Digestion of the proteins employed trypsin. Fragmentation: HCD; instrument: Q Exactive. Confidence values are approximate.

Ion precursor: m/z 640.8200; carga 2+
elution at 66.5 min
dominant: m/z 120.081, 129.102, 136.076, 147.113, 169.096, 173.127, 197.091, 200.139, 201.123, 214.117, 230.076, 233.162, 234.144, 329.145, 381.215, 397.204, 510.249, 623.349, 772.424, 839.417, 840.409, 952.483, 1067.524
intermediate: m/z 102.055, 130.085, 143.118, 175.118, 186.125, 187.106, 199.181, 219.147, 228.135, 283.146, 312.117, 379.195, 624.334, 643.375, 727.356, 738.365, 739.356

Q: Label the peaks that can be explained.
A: 147.113 [y(1) +K], 234.144 [y(2) +S], 381.215 [y(3) +F], 510.249 [y(4) +E], 623.349 [y(5) +L], 738.365 [y(6) +D], 839.417 [y(7) +T], 952.483 [y(8) +I], 1067.524 [y(9) +D], 214.117 [b(2) +VN], 329.145 [b(3) +D], 129.102 [y(1)-H2O], 130.085 [y(1)-NH3], 197.091 [b(2)-NH3], 312.117 [b(3)-NH3], 186.125 [a(2)], 230.076 [int. ND], 102.055 [immonium E], 120.081 [immonium F]

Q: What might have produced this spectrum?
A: VNDITDLEFSK
Probability: 99%

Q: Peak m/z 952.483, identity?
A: What appears at m/z 952.483 is y(8), namely the last 8 residues (ITDLEFSK), charge 1+.